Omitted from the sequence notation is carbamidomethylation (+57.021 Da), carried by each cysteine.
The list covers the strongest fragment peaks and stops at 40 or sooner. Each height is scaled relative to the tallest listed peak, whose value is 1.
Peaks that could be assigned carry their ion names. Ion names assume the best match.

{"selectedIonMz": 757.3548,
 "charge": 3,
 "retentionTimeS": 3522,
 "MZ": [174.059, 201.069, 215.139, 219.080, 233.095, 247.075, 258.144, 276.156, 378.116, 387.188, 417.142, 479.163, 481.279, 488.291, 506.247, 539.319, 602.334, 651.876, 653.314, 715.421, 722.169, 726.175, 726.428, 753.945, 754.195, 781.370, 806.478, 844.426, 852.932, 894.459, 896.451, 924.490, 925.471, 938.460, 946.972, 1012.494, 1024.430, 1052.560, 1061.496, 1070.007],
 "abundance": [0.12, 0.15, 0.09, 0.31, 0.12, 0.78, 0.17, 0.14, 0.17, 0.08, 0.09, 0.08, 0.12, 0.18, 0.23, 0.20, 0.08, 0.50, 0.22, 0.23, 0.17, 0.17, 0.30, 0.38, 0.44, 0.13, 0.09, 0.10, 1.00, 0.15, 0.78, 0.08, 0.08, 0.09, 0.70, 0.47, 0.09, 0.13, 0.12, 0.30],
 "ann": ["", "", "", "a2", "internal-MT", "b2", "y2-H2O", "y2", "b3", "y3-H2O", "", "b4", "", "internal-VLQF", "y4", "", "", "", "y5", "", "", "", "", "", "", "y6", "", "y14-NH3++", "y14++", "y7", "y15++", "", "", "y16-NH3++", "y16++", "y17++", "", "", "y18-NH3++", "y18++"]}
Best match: MDMTSPEQSRNVLQFTEEK
ID confidence: 0.99
Chemical formula: C94H152N26O35S2
Calculated monoisotopic mass: 2269.0355 Da
Mass error: +3.1 ppm
Backbone bonds with an ion: 10 of 18
Organism: Homo sapiens
Measured neutral mass: 2269.043 Da
Residues the ladder does not order: P6-V12, T16-E17, E18-K19

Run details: Taxon: Homo sapiens. Sample details: strain: U2OS; treatment: untreated; time: 0 h; extract: His10-SUMO-2 conjugate purification (denaturing). The digest was prepared with trypsin. MS2 fragmentation method: HCD.